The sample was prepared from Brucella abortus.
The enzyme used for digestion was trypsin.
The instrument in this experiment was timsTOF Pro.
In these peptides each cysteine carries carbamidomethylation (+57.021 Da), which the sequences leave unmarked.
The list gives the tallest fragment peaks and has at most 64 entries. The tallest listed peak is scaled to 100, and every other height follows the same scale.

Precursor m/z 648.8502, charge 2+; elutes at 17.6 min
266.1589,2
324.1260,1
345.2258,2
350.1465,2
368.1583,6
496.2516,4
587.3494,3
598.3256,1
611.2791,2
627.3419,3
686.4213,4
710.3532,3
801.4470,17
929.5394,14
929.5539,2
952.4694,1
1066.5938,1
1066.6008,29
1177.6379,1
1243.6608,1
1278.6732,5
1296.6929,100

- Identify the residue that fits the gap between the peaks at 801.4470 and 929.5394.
  The residue matching the gap of 128.0924 is lysine (K), residue mass 128.0950.

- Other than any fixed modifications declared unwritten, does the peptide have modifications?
  Nope.

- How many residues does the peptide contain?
  11 residues.

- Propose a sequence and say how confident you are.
  1) TEHKDVLEGIR (99%)

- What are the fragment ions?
  1296.6929 p | 1066.6008 y9 | 801.4470 y7 | 929.5394 y8 | 368.1583 b3 | 496.2516 b4 | 686.4213 y6 | 587.3494 y5 | 710.3532 b6 | 350.1465 b3-H2O | 345.2258 y3 | 266.1589 int(HK) | 611.2791 b5 | 1177.6379 y10-H2O | 598.3256 y10²⁺ | 952.4694 b8

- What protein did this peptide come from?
  ATP synthase subunit alpha (atpA, Q57B86), residues 474 to 484.